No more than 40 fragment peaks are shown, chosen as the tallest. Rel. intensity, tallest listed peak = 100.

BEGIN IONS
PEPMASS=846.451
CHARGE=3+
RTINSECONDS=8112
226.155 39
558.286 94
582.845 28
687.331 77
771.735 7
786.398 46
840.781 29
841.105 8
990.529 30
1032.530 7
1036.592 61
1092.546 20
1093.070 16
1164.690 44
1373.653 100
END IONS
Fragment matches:
  558.286 y5
  687.331 y6
  786.398 y7
  1032.530 y9
  1373.653 y12
  1092.546 y19 2+
  226.155 b2
  1036.592 b9
  1164.690 b10
  582.845 b10 2+
  990.529 b17 2+
  840.781 p-NH3 3+
ID: KPKPQASLWKPEDFVVEPQEGK
Match probability: 0.90
Monoisotopic mass: 2536.3326 Da | Cleavages seen: 8 of 21 | Protein's organism: Pseudomonas putida | Order taken from the database: K1-P2, P4-W9, P11-D13, F14-V15, P18-K22

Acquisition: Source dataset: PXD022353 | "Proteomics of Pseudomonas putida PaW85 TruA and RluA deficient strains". Sampled organism(s): Pseudomonas putida KT2440. Experimental condition: strain: PaW85 (KT2440 isogenic); material: whole cells; genotype: truA deletion; medium: M9 glucose + casamino acids; time: mid-log phase. The digest was prepared with trypsin. Measurements were performed with LTQ Orbitrap XL as the instrument.